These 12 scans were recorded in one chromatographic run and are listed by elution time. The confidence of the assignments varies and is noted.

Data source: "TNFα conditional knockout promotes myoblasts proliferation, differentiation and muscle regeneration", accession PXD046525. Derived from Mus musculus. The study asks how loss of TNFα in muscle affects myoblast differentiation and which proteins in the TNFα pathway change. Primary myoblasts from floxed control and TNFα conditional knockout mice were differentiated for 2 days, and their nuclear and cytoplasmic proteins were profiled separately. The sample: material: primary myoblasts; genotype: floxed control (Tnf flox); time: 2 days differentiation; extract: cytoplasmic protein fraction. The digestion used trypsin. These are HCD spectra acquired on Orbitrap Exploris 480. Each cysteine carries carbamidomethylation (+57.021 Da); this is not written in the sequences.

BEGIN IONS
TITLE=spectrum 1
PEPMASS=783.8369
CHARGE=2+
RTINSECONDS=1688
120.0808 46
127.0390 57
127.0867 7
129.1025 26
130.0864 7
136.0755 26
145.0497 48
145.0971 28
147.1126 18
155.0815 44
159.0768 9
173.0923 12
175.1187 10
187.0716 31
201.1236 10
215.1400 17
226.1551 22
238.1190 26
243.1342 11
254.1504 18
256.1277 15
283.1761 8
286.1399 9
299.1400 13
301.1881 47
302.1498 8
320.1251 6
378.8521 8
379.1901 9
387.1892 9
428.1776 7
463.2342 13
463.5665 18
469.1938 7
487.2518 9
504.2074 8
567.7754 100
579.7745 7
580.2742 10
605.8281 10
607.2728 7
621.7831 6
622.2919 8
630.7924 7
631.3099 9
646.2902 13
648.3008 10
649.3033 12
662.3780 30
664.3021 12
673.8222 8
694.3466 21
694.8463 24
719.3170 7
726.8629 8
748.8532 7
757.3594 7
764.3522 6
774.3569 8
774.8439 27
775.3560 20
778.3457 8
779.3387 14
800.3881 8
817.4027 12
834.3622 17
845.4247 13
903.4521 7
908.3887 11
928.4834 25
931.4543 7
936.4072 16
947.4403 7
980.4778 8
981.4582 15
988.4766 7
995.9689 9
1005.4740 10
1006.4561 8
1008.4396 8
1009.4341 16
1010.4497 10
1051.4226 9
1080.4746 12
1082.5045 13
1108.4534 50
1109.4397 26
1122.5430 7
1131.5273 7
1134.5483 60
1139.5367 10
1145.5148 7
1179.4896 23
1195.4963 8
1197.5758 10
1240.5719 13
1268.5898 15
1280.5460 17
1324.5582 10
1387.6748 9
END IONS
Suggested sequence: GEVTAGDGDDEMELK via the M+1 peak (0.90)
Modifications: none
Intensity explained: 15%
Bonds covered: 8 of 14
Protein: Ectopic P granules protein 5 homolog (Epg5, Q80TA9)
Ion assignments: 147.1126 y1, 764.3522 y6, 936.4072 y8, 1051.4226 y9, 1108.4534 y10, 1179.4896 y11, 1280.5460 y12, 187.0716 b2, 286.1399 b3, 387.1892 b4, 129.1025 y1-H2O, 130.0864 y1-NH3, 631.3099 y5-H2O, 159.0768 a2

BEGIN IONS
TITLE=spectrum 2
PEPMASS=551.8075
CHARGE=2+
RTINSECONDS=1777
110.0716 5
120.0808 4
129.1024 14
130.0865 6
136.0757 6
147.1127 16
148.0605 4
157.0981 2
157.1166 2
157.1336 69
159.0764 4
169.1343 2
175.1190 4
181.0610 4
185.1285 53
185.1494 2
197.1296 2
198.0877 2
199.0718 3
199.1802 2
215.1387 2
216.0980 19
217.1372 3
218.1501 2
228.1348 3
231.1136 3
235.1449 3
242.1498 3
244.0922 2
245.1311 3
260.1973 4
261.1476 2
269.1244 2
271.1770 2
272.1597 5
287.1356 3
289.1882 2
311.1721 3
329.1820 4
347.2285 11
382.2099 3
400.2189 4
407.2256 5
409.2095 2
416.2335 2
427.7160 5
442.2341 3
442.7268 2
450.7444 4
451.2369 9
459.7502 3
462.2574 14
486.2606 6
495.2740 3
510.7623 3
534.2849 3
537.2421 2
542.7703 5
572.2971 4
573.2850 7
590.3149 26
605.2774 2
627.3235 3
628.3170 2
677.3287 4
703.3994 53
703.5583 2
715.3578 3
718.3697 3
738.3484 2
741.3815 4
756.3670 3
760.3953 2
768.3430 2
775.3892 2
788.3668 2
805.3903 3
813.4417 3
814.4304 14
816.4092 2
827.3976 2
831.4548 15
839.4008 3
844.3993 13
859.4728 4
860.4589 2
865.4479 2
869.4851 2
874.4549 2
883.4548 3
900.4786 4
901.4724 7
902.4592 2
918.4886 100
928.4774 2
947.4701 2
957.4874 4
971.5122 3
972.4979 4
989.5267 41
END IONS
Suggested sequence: LASQLQDSLK (0.99)
Modifications: none
Intensity explained: 73%
Bonds covered: 9 of 9
Protein: Vinculin (Vcl, Q64727)
Ion assignments: 147.1127 y1, 260.1973 y2, 347.2285 y3, 462.2574 y4, 590.3149 y5, 703.3994 y6, 831.4548 y7, 416.2335 y7^2+, 918.4886 y8, 459.7502 y8^2+, 989.5267 y9, 185.1285 b2, 272.1597 b3, 400.2189 b4, 129.1024 y1-H2O, 130.0865 y1-NH3, 573.2850 y5-NH3, 813.4417 y7-H2O, 814.4304 y7-NH3, 407.2256 y7-H2O^2+, 900.4786 y8-H2O, 450.7444 y8-H2O^2+, 451.2369 y8-NH3^2+, 971.5122 y9-H2O, 972.4979 y9-NH3, 486.2606 y9-H2O^2+, 382.2099 b4-H2O, 157.1336 a2, 159.0764 int AS, 198.0877 int SQ-H2O, 216.0980 int SQ, 242.1498 int QL, 244.0922 int QD, 269.1244 int ASQ-H2O, 287.1356 int ASQ, 311.1721 int SQL-H2O, 329.1820 int SQL

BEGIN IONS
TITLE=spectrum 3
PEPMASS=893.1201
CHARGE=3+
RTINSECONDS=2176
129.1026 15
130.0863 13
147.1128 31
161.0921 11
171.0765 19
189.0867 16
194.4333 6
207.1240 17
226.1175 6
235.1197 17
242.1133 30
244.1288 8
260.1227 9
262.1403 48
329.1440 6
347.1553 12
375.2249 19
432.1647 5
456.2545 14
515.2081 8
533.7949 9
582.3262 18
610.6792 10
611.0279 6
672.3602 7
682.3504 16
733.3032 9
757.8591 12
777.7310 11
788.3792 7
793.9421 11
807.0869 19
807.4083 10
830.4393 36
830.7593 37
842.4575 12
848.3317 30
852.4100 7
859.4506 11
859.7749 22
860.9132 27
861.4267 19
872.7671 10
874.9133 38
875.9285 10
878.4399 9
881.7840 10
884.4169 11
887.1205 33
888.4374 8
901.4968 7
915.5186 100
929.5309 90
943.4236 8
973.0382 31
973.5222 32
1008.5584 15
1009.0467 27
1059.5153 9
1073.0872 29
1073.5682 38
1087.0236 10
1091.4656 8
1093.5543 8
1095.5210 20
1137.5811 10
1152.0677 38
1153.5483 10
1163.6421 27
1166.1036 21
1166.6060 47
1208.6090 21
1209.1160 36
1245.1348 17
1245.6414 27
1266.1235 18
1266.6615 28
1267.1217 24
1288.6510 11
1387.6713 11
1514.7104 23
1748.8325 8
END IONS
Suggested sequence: TSASGEEAN(deam)SRPVVQPHPSGSLIIDK (0.99)
Modifications: deamidation on N9
Intensity explained: 64%
Bonds covered: 16 of 25
Protein: PDZ and LIM domain protein 1 (Pdlim1, O70400)
Ion assignments: 147.1128 y1, 262.1403 y2, 375.2249 y3, 929.5309 y9, 533.7949 y10^2+, 1163.6421 y11, 582.3262 y11^2+, 793.9421 y15^2+, 915.5186 y17^2+, 973.0382 y18^2+, 1008.5584 y19^2+, 1137.5811 y21^2+, 1166.1036 y22^2+, 1245.1348 y24^2+, 1288.6510 y25^2+, 189.0867 b2, 260.1227 b3, 347.1553 b4, 733.3032 b8, 848.3317 b9, 1091.4656 b11, 1514.7104 b15, 757.8591 b15^2+, 1748.8325 b17, 874.9133 b17^2+, 1095.5210 b22^2+, 1152.0677 b23^2+, 1208.6090 b24^2+, 1266.1235 b25^2+, 129.1026 y1-H2O, 130.0863 y1-NH3, 244.1288 y2-H2O, 171.0765 b2-H2O, 242.1133 b3-H2O, 329.1440 b4-H2O, 515.2081 b6-H2O, 1087.0236 b22-NH3^2+, 161.0921 a2, 887.1205 precursor-H2O^3+, 207.1240 int PH-CO, 226.1175 int QP, 235.1197 int PH, 1166.6060 y22^2+ 13C, 1209.1160 b24^2+ 13C, 1245.6414 y24^2+ 13C

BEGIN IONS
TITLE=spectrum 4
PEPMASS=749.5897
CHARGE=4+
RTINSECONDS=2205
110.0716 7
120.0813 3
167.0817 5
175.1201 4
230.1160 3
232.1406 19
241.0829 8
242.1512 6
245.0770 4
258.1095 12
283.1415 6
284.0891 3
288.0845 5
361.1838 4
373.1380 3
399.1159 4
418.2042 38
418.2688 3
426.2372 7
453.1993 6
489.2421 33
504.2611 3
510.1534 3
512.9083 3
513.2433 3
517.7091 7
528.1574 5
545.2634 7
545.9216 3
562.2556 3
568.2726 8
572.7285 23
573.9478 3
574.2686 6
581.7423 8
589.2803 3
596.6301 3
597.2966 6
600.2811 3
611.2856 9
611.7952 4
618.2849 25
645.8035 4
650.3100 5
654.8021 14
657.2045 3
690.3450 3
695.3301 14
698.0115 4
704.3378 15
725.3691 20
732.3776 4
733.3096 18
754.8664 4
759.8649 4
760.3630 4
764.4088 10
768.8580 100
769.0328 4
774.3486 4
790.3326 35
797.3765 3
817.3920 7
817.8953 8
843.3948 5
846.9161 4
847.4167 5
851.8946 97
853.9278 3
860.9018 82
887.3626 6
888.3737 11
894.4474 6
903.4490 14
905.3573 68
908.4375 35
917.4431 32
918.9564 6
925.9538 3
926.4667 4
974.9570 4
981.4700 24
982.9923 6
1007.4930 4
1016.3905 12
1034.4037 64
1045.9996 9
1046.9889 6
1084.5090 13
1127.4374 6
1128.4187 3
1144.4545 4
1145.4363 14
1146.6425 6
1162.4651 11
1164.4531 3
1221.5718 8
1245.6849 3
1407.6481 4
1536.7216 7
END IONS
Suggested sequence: FPDREENPVHSVEPSIQEN(deam)GDEAGEGR (0.40)
Ion assignments: 175.1201 y1, 232.1406 y2, 361.1838 y3, 418.2042 y4, 489.2421 y5, 618.2849 y6, 733.3096 y7, 790.3326 y8, 905.3573 y9, 1034.4037 y10, 517.7091 y10^2+, 1162.4651 y11, 581.7423 y11^2+, 774.3486 b6, 888.3737 b7, 1084.5090 b9, 1221.5718 b10, 611.2856 b10^2+, 654.8021 b11^2+, 1407.6481 b12, 704.3378 b12^2+, 1536.7216 b13, 768.8580 b13^2+, 512.9083 b13^3+, 817.3920 b14^2+, 545.2634 b14^3+, 860.9018 b15^2+, 574.2686 b15^3+, 917.4431 b16^2+, 981.4700 b17^2+, 1045.9996 b18^2+, 600.2811 y6-H2O, 887.3626 y9-H2O, 1016.3905 y10-H2O, 1144.4545 y11-H2O, 1145.4363 y11-NH3, 572.7285 y11-H2O^2+, 645.8035 b11-H2O^2+, 695.3301 b12-H2O^2+, 759.8649 b13-H2O^2+, 851.8946 b15-H2O^2+, 908.4375 b16-H2O^2+, 230.1160 int QE-CO, 242.1512 int IQ, 245.0770 int EN(deam), 258.1095 int QE, 288.0845 int N(deam)GD, 373.1380 int EEN, 426.2372 int PSIQ, 110.0716 Imm-H, 120.0813 Imm-F, 513.2433 b13^3+ 13C, 760.3630 b13-H2O^2+ 13C, 817.8953 b14^2+ 13C

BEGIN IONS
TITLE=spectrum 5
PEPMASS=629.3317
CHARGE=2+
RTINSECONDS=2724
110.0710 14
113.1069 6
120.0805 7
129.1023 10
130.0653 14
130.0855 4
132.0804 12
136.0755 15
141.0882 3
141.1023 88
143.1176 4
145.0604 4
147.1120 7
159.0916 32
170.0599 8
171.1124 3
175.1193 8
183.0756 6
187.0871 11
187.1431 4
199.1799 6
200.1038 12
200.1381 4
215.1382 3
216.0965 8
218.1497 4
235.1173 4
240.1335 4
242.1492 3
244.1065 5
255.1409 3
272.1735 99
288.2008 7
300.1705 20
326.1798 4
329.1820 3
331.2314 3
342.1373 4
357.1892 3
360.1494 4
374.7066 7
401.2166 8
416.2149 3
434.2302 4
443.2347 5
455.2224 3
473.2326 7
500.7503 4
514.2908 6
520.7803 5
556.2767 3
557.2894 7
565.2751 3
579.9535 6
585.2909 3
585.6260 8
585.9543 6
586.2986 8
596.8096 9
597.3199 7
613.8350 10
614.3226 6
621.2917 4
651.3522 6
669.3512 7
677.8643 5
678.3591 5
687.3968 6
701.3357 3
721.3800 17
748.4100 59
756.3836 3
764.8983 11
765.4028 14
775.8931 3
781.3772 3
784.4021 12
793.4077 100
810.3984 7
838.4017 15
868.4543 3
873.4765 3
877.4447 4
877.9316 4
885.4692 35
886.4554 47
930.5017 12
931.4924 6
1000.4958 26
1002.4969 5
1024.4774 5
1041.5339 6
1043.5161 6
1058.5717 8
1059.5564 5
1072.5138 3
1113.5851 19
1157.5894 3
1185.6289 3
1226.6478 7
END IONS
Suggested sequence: AQQGWEQVLAK (0.85)
Modifications: none
Intensity explained: 13%
Bonds covered: 7 of 10
Protein: Sec1 family domain-containing protein 2 (Scfd2, Q8BTY8)
Ion assignments: 147.1120 y1, 218.1497 y2, 331.2314 y3, 687.3968 y6, 873.4765 y7, 930.5017 y8, 1058.5717 y9, 200.1038 b2, 129.1023 y1-H2O, 130.0855 y1-NH3, 200.1381 y2-H2O, 1041.5339 y9-NH3, 520.7803 y9-H2O^2+, 585.2909 y10-NH3^2+, 183.0756 b2-NH3, 300.1705 a3, 159.0916 Imm-W

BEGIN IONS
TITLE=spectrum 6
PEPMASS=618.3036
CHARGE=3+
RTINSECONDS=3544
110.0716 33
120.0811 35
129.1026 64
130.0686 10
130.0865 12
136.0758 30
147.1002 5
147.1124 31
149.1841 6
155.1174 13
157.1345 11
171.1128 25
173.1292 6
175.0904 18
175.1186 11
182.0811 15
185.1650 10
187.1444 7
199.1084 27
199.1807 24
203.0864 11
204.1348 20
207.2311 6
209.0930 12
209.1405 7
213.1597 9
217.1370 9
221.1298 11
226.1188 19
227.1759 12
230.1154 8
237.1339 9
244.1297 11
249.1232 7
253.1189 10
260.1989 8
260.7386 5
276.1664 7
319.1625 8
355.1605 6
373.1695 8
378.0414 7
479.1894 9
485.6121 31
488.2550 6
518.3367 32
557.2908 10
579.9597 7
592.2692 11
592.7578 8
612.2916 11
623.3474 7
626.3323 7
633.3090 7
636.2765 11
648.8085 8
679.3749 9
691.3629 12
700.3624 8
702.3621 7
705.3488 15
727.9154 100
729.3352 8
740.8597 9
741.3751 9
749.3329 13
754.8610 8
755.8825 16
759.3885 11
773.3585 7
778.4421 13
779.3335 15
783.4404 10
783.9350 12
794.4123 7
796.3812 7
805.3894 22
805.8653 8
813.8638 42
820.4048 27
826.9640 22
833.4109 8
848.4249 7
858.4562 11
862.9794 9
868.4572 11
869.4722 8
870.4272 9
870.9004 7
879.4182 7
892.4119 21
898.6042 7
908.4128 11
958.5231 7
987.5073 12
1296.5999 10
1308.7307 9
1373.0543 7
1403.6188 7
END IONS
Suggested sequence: DKEALGSFIYHLCN(deam)GK (0.99)
Modifications: deamidation on N14
Intensity explained: 32%
Bonds covered: 13 of 15
Protein: Integral membrane protein 2C (Itm2c, Q91VK4)
Ion assignments: 147.1124 y1, 204.1348 y2, 319.1625 y3, 479.1894 y4, 592.2692 y5, 729.3352 y6, 892.4119 y7, 1296.5999 y11, 648.8085 y11^2+, 705.3488 y12^2+, 740.8597 y13^2+, 805.3894 y14^2+, 579.9597 y15^3+, 244.1297 b2, 373.1695 b3, 557.2908 b5, 848.4249 b8, 129.1026 y1-H2O, 130.0865 y1-NH3, 796.3812 y14-H2O^2+, 226.1188 b2-H2O, 355.1605 b3-H2O, 612.2916 precursor-H2O^3+, 110.0716 Imm-H, 120.0811 Imm-F, 136.0758 Imm-Y

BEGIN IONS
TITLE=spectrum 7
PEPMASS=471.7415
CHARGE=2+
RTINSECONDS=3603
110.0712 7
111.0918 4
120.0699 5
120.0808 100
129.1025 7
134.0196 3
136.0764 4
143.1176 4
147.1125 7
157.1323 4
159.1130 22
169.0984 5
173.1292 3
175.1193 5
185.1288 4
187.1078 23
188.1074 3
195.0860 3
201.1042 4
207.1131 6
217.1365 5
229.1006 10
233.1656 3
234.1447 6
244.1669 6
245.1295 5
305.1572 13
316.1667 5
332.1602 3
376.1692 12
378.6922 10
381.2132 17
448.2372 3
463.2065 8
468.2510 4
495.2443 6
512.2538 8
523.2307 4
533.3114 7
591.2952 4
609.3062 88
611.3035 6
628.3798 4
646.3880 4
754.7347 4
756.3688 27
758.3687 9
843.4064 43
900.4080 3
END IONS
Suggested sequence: VSFPMFSK (0.99)
Modifications: none
Intensity explained: 76%
Bonds covered: 7 of 7
Protein: Glutathione peroxidase 7 (Gpx7, Q99LJ6)
Ion assignments: 147.1125 y1, 234.1447 y2, 381.2132 y3, 512.2538 y4, 609.3062 y5, 305.1572 y5^2+, 756.3688 y6, 378.6922 y6^2+, 843.4064 y7, 187.1078 b2, 129.1025 y1-H2O, 591.2952 y5-H2O, 169.0984 b2-H2O, 316.1667 b3-H2O, 159.1130 a2, 201.1042 int PM-CO, 229.1006 int PM, 245.1295 int FP, 332.1602 int SFP, 376.1692 int FPM, 120.0808 Imm-F

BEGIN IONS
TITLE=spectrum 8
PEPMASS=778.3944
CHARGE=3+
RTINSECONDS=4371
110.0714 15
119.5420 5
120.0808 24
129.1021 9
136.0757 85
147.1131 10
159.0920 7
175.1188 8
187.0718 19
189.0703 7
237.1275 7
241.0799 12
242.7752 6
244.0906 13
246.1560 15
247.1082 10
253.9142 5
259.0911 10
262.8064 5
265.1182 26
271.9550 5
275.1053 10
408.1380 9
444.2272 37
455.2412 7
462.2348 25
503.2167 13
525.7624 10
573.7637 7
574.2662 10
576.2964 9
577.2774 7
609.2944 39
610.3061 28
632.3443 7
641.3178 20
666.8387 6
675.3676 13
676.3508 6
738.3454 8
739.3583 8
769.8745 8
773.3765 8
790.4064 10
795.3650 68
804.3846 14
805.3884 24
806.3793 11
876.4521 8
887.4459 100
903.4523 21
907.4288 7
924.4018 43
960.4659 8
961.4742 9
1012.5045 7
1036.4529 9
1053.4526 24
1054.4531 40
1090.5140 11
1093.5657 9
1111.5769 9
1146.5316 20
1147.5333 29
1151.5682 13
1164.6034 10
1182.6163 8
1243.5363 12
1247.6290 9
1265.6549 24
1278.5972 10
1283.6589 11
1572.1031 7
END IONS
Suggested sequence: EYDLIVHQLATYPDVNN(deam)SIK (0.50); alternatively EYDLIVHQLATYPDVN(deam)NSIK (0.35)
These differ only in where the modification sits.
Protein: Vacuolar protein sorting-associated protein 26A (Vps26a, P40336)
Ion assignments (top candidate): 147.1131 y1, 576.2964 y5, 675.3676 y6, 790.4064 y7, 887.4459 y8, 444.2272 y8^2+, 525.7624 y9^2+, 1151.5682 y10, 408.1380 b3, 1111.5769 b9, 1182.6163 b10, 1283.6589 b11, 129.1021 y1-H2O, 773.3765 y7-NH3, 1012.5045 y18-NH3^2+, 275.1053 b2-H2O, 503.2167 b4-H2O, 1093.5657 b9-H2O, 1164.6034 b10-H2O, 1265.6549 b11-H2O, 265.1182 a2, 110.0714 Imm-H, 136.0757 Imm-Y

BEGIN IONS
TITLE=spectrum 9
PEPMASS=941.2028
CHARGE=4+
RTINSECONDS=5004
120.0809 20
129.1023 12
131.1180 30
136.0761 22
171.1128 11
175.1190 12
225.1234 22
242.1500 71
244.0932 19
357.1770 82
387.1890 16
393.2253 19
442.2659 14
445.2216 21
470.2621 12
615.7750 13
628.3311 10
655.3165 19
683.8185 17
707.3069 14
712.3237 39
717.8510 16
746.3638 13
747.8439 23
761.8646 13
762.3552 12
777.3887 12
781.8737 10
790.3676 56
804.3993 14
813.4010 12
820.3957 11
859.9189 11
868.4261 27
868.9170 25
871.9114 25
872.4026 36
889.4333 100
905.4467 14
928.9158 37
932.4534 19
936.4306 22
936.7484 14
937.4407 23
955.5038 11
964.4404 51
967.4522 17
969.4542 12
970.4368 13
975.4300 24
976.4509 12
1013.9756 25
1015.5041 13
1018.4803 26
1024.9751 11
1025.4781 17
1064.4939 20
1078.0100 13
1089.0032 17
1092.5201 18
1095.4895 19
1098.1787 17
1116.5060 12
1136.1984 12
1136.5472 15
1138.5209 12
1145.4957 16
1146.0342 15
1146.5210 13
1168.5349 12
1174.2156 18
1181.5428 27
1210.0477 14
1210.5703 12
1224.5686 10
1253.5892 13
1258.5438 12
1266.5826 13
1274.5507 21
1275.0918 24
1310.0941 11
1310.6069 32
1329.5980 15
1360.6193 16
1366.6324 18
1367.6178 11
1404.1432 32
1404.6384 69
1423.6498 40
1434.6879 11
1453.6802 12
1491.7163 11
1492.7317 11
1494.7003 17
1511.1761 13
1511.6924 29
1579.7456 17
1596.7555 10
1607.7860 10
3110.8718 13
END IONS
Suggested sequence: IQDLTGLDVSTAEELQVANYGVGGQYEPHFDFAR plus a sodium ion in place of a proton (+21.982 Da), site not determined (0.90)
Protein: Prolyl 4-hydroxylase subunit alpha-1 (P4ha1, Q60715)
Ion assignments: 175.1190 y1, 393.2253 y3, 655.3165 y5, 889.4333 y7, 445.2216 y7^2+, 1018.4803 y8, 1181.5428 y9, 1366.6324 y11, 683.8185 y11^2+, 1423.6498 y12, 712.3237 y12^2+, 761.8646 y13^2+, 1579.7456 y14, 790.3676 y14^2+, 871.9114 y15^2+, 928.9158 y16^2+, 964.4404 y17^2+, 1013.9756 y18^2+, 1078.0100 y19^2+, 1210.0477 y21^2+, 1310.0941 y23^2+, 1360.6193 y24^2+, 1404.1432 y25^2+, 936.4306 y25^3+, 1453.6802 y26^2+, 969.4542 y26^3+, 1511.1761 y27^2+, 1064.4939 y29^3+, 1098.1787 y30^3+, 1174.2156 y32^3+, 242.1500 b2, 357.1770 b3, 470.2621 b4, 628.3311 b6, 955.5038 b9, 1494.7003 b14, 1607.7860 b15, 872.4026 y7-NH3, 225.1234 b2-NH3, 442.2659 a4, 171.1128 int GL, 244.0932 int QD, 387.1890 int DLTG, 120.0809 Imm-F, 136.0761 Imm-Y, 1310.6069 y23^2+ 13C, 1404.6384 y25^2+ 13C

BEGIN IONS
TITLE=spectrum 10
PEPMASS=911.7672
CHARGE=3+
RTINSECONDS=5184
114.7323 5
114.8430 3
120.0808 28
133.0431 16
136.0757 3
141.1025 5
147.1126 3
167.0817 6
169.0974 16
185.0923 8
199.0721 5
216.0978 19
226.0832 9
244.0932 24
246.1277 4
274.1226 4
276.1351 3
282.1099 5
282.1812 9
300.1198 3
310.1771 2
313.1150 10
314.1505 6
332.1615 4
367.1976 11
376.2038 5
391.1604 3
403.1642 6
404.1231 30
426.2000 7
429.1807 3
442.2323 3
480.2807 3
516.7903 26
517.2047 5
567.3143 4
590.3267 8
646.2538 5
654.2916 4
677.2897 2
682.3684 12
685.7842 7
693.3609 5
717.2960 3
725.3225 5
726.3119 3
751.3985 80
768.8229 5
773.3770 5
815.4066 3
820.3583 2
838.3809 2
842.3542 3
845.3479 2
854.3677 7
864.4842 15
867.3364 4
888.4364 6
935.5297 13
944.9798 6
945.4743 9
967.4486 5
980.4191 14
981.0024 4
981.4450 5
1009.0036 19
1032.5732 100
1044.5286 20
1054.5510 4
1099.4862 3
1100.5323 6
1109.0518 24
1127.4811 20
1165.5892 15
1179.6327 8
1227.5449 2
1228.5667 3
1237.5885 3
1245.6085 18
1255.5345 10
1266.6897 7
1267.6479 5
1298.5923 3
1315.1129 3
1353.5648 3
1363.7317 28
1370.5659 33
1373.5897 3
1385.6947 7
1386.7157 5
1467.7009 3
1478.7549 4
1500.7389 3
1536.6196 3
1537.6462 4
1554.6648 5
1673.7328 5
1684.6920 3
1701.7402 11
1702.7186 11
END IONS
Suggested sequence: unknown

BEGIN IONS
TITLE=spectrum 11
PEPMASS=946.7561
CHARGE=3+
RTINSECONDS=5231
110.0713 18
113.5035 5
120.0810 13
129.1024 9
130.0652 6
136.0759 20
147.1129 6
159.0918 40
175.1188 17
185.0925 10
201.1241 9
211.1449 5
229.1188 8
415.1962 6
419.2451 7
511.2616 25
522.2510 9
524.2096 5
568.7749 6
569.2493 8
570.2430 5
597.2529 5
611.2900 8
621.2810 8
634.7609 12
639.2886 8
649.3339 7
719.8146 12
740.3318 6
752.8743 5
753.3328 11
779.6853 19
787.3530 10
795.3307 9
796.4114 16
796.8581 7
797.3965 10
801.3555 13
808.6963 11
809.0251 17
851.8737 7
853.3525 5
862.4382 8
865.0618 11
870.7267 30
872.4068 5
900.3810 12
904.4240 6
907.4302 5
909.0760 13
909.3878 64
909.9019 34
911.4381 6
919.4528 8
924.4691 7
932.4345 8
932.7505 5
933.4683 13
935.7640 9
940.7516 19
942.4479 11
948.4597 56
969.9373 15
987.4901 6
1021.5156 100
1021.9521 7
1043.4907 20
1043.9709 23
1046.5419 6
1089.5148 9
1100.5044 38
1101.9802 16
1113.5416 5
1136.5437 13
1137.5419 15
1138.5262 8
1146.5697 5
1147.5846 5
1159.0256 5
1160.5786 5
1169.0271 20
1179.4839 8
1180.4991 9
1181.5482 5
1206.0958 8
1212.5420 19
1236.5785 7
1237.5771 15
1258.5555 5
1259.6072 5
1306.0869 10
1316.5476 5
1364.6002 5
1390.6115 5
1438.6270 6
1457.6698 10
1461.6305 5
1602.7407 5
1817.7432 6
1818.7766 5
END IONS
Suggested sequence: none found

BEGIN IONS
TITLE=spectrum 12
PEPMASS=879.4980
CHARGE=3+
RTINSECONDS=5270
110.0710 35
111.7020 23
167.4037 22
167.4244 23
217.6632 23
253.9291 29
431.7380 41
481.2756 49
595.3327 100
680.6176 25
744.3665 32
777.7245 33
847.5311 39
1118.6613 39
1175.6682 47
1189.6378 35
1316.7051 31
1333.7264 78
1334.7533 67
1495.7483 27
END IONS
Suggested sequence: HKIPLDASVLDIGTGN(deam)GVFLVELVK via the M+1 peak (0.85)
Modifications: deamidation on N16
Intensity explained: 62%
Bonds covered: 7 of 24
Protein: EEF1A lysine methyltransferase 2 (Eef1akmt2, Q9D853)
Ion assignments: 847.5311 y7, 1118.6613 y10, 1175.6682 y11, 1333.7264 y13, 431.7380 b8^2+, 481.2756 b9^2+, 1189.6378 b11, 595.3327 b11^2+, 1316.7051 y13-NH3, 110.0710 Imm-H